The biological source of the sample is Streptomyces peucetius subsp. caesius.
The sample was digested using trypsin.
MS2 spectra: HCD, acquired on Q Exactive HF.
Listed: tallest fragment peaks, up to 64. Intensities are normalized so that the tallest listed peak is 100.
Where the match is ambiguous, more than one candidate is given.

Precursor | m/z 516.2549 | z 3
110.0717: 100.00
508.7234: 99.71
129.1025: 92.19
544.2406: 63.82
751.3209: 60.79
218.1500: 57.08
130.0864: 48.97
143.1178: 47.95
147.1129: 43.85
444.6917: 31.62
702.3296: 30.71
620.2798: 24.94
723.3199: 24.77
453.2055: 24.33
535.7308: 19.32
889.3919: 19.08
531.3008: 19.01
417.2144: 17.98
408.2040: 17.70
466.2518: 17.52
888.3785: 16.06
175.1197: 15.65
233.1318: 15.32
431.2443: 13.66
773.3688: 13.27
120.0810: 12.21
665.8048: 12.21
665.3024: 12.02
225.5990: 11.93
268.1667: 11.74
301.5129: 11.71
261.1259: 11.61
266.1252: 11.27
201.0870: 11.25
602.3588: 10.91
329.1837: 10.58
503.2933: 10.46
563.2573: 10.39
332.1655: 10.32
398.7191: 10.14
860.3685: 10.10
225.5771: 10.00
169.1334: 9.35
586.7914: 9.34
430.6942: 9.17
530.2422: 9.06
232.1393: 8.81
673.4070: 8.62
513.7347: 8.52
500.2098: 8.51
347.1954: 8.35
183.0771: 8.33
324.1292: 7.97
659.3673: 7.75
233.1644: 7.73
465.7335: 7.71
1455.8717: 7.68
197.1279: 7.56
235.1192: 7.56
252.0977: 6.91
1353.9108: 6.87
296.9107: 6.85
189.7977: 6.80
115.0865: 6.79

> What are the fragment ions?
147.11 is y(1), 218.15 is y(2), 347.20 is y(3), 659.37 is y(6), 398.72 is y(7)(2+), 563.26 is b(4), 620.28 is b(5), 751.32 is b(6), 888.38 is b(7), 444.69 is b(7)(2+), 508.72 is b(8)(2+), 544.24 is b(9)(2+), 665.30 is b(11)(2+), 129.10 is y(1)-H2O, 130.09 is y(1)-NH3, 329.18 is y(3)-H2O, 500.21 is b(8)-NH3(2+), 535.73 is b(9)-NH3(2+), 723.32 is a(6), 183.08 is int(EA-H2O), 201.09 is int(EA), 266.13 is int(HQ), 110.07 is imm H, 665.80 is b(11)(2+)+i

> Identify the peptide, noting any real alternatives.
#1 RYNEGMHQAIEAK: secure, 99%

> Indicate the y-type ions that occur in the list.
y1, y2, y3, y6 and y7.

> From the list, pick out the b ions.
b4, b5, b6, b7, b8, b9 and b11.

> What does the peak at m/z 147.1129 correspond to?
The ion observed at m/z 147.1129 is y(1). It represents the last residue (K), charge 1+.

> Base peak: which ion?
m/z 110.0717, ion imm H, the immonium ion of histidine.